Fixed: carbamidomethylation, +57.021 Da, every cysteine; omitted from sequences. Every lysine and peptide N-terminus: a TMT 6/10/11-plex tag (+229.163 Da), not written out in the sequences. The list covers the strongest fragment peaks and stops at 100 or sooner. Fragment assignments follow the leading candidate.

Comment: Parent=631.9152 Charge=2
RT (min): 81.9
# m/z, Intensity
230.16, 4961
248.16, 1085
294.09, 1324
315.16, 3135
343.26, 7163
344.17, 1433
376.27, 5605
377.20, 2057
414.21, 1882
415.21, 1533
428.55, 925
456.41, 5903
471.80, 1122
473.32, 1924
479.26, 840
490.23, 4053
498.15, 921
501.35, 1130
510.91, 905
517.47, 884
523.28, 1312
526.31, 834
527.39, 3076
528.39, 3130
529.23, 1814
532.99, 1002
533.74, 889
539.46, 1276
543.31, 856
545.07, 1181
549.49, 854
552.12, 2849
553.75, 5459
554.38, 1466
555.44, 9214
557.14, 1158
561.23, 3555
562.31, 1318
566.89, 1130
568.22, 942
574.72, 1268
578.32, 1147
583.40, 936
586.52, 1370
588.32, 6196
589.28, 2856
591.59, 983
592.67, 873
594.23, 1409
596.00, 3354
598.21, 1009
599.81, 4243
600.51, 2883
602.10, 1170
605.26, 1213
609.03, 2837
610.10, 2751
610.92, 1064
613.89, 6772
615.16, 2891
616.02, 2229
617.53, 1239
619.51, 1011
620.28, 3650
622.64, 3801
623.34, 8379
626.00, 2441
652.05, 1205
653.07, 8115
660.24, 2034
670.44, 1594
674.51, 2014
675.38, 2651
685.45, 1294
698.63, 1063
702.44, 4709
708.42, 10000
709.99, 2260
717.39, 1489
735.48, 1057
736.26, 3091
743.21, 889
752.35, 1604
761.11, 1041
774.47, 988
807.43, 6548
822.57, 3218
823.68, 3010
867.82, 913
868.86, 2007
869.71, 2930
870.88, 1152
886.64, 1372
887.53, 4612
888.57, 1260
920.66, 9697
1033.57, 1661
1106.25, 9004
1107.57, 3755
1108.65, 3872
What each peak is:
ion	m/z
y4	708.42
y6	920.66
b3	555.44
b1	343.26
y5	807.43
b2	456.41
y1	376.27
b4	702.44
b6	887.53
y2	490.23
p-H2O²⁺	622.64
y3	561.23
a1	315.16
a3	527.39
y1 M+1	377.20
y2-NH3	473.32
y3 M+1	562.31
b6 M+1	888.57
y3-H2O	543.31
Candidate peptides:
1) LLVFANK, 50%
2) LIVFANK, 50%
Measured neutral mass: 1261.816 Da

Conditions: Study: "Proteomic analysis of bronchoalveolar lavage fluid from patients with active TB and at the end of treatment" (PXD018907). This one is from Homo sapiens. Conditions of this sample: material: bronchoalveolar lavage fluid supernatant; mixed groups: active TB pretreatment and end of treatment in one TMT set; extract: albumin and IgG depleted, C18 StageTip fractionated peptides; fraction: fraction 10. The proteins were cleaved with trypsin. Instrument used: Orbitrap Fusion Lumos. Fragmentation used: CID. MS2 resolution: low (0.5 m/z tolerance).